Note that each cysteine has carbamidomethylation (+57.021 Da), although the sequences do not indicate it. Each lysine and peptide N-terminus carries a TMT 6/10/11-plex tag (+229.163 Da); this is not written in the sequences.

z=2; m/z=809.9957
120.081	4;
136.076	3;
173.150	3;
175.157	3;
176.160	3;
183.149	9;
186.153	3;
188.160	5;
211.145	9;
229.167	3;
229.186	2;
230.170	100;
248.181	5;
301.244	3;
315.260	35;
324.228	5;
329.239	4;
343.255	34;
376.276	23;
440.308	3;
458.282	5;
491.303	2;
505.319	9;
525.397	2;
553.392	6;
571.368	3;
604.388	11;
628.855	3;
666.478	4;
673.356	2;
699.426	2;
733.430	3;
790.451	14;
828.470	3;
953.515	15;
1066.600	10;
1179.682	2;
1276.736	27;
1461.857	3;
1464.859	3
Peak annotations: y1 376.276 | y2 505.319 | y3 604.388 | y4 733.430 | y5 790.451 | y6 953.515 | y7 1066.600 | y8 1179.682 | y9 1276.736 | b1 343.255 | b2 440.308 | b3 553.392 | b4 666.478 | a1 315.260 | a3 525.397 | PI-CO internal 183.149 | PI internal 211.145 | PIL internal 324.228 | PILYGE internal 673.356 | imm. Y 136.076 | cleaved tag 230.170
Interpretation: IPILYGEVEK, probability 99%
Mods: only the fixed ones
Molecular formula: C71[13C]8H129N13[15N]2O20
Calculated monoisotopic mass: 1617.9747 Da
Precursor error: +1.3 ppm
Share of listed intensity explained: 84%
Bonds covered: 9 of 9
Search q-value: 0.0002
From protein: Methionine adenosyltransferase 2 subunit beta (MAT2B, Q9NZL9)
Residues: 182-191
Organism: Homo sapiens
Precursor neutral mass: 1617.977 Da
Order not shown by the fragments: none

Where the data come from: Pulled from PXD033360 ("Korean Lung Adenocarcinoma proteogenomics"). Species of origin: Homo sapiens. The peptides come from proteins digested with trypsin. The instrument was Q Exactive, and the fragmentation method was HCD.